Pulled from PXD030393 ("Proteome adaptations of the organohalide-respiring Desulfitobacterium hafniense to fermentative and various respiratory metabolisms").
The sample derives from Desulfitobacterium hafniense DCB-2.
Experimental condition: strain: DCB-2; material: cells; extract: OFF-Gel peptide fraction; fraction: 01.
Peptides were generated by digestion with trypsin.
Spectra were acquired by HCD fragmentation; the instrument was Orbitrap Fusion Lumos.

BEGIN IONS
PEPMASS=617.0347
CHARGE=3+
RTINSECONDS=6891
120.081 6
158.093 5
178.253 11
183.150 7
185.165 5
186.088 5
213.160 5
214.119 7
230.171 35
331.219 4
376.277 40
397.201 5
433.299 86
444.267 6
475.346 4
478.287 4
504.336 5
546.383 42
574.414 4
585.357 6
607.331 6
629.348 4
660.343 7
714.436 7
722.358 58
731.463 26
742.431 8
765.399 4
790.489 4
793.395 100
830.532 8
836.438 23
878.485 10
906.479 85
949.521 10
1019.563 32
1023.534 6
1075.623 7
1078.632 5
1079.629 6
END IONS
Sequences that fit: {"(tmt)-TFEDAILVNALGK(tmt)": "99%"}
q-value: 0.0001; From protein: Fumarate reductase/succinate dehydrogenase flavoprotein domain protein (Dhaf_2984, B8FYT4); Residues: 399-411; Precursor neutral mass: 1848.082 Da; Order taken from the database: N9-A10
Peak labels:
ion	m/z
b5	793.395
y2	433.299
b6	906.479
b4	722.358
y3	546.383
y1	376.277
intact tag	230.171
b7	1019.563
y5	731.463
a6	878.485
y6	830.532
internal-VN	214.119
y5-NH3	714.436
b3	607.331
imm. F	120.081
internal-LV-CO	185.165
internal-NA	186.088
internal-NA-CO	158.093
internal-LV	213.160
b1	331.219
a5	765.399
b2	478.287